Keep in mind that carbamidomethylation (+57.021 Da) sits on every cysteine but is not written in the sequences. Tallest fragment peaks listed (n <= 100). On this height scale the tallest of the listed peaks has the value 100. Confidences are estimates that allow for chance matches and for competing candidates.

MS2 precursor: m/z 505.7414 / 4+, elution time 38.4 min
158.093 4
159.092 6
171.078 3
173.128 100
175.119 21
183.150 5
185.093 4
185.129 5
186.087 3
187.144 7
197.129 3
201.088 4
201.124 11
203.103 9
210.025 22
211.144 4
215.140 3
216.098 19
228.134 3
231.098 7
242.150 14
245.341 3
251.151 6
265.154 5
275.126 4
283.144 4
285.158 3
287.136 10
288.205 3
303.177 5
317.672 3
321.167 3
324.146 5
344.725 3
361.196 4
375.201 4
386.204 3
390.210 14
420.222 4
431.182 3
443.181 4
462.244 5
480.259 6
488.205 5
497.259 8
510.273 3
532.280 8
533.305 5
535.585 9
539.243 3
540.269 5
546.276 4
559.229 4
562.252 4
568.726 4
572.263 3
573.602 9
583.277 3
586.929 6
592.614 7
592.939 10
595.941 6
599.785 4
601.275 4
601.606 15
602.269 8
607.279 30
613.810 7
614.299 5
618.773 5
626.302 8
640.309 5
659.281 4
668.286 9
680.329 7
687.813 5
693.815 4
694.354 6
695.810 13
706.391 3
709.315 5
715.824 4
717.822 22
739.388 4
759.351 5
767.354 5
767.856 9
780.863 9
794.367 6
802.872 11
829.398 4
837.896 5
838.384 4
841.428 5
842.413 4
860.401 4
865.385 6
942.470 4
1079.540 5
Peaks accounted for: y1 +R at 175.119, y2 +Q at 303.177, y3 +S at 390.210, y11 2+ at 668.286, y12 2+ +V at 717.822, y13 2+ +V at 767.354, y14 2+ +A at 802.872, b2 +TV at 201.124, y1-NH3 at 158.093, y9-H2O 2+ at 559.229, y11-H2O 2+ at 659.281, y14-NH3 2+ at 794.367, a2 at 173.128, internal-NAV at 285.158, internal-TNA at 287.136, internal-VTNA at 386.204
Putative peptide: TVTNAVVTVPAYFNDSQR with a calcium ion in place of two protons (+37.947 Da) (unlocalised), probability 35%
Precursor neutral mass: 2018.936 Da

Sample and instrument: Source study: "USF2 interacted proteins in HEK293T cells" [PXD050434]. Taxonomy: Homo sapiens. Sample details: strain: HEK293T; material: cells; genotype: overexpression of GFP-USF2; treatment: GFP-Trap pull-down (bait GFP-USF2); extract: GFP-Trap eluate. The digesting enzyme was trypsin. Fragment spectra were generated by HCD and measured on Orbitrap Exploris 240.